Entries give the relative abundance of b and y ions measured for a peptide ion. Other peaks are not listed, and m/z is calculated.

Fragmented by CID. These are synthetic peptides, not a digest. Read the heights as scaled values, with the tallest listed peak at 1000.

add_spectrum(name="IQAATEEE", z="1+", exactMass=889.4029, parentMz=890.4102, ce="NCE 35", peaks=[(313.187,60,"b3"),(384.224,80,"b4"),(406.146,40,"y3"),(485.272,50,"b5"),(507.193,150,"y4"),(578.230,260,"y5"),(614.314,640,"b6"),(649.268,670,"y6"),(743.357,1000,"b7"),(777.326,20,"y7")])

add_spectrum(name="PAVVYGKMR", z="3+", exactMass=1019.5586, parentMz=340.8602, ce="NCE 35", peaks=[(169.097,110,"b2"),(175.119,40,"y1"),(217.631,20,"y3(2+)"),(246.142,40,"y4(2+)"),(268.166,70,"b3"),(306.159,140,"y2"),(327.673,150,"y5(2+)"),(367.234,80,"b4"),(377.207,190,"y6(2+)"),(423.731,10,"b8(2+)"),(426.742,430,"y7(2+)"),(434.254,40,"y3"),(462.260,1000,"y8(2+)"),(491.276,160,"y4"),(587.319,10,"b6"),(654.339,160,"y5"),(753.408,30,"y6")])

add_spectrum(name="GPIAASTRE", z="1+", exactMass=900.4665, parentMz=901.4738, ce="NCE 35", peaks=[(268.166,21,"b3"),(339.203,21,"b4"),(405.209,64,"y3"),(410.240,85,"b5"),(492.241,149,"y4"),(497.272,43,"b6"),(563.278,85,"y5"),(598.320,43,"b7"),(634.315,106,"y6"),(747.400,85,"y7"),(754.421,1000,"b8"),(844.452,64,"y8")])

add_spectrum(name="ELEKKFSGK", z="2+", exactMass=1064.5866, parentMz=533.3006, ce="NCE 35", peaks=[(204.134,43,"y2"),(243.134,22,"b2"),(250.639,87,"b4(2+)"),(291.166,87,"y3"),(347.716,304,"y6(2+)"),(372.177,65,"b3"),(412.237,65,"y7(2+)"),(438.235,391,"y4"),(460.248,435,"b8(2+)"),(468.779,1000,"y8(2+)"),(500.271,261,"b4"),(566.330,239,"y5"),(694.425,239,"y6"),(823.467,239,"y7"),(919.488,196,"b8")])

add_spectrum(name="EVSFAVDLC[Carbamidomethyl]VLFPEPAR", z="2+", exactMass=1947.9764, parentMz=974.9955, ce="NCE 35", peaks=[(316.150,20,"b3"),(343.209,40,"y3"),(534.256,20,"b5"),(569.304,460,"y5"),(601.324,10,"y10(2+)"),(633.324,30,"b6"),(708.371,20,"y12(2+)"),(716.373,1000,"y6"),(748.351,40,"b7"),(817.424,40,"y14(2+)"),(829.457,230,"y7"),(860.940,20,"y15(2+)"),(861.435,130,"b8"),(910.474,20,"y16(2+)"),(928.525,180,"y8"),(1021.466,80,"b9"),(1088.556,170,"y9"),(1120.534,160,"b10"),(1201.640,80,"y10"),(1233.618,550,"b11"),(1316.667,220,"y11"),(1380.687,240,"b12"),(1415.735,90,"y12"),(1477.740,10,"b13"),(1486.772,40,"y13"),(1606.782,60,"b14"),(1774.872,30,"b16")])

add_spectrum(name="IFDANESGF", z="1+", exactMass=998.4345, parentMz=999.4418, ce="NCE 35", peaks=[(310.140,20,"y3"),(376.187,80,"b3"),(439.182,50,"y4"),(447.224,70,"b4"),(553.225,250,"y5"),(561.267,290,"b5"),(624.262,190,"y6"),(690.309,1000,"b6"),(739.289,380,"y7"),(777.341,740,"b7"),(834.363,620,"b8"),(886.358,80,"y8")])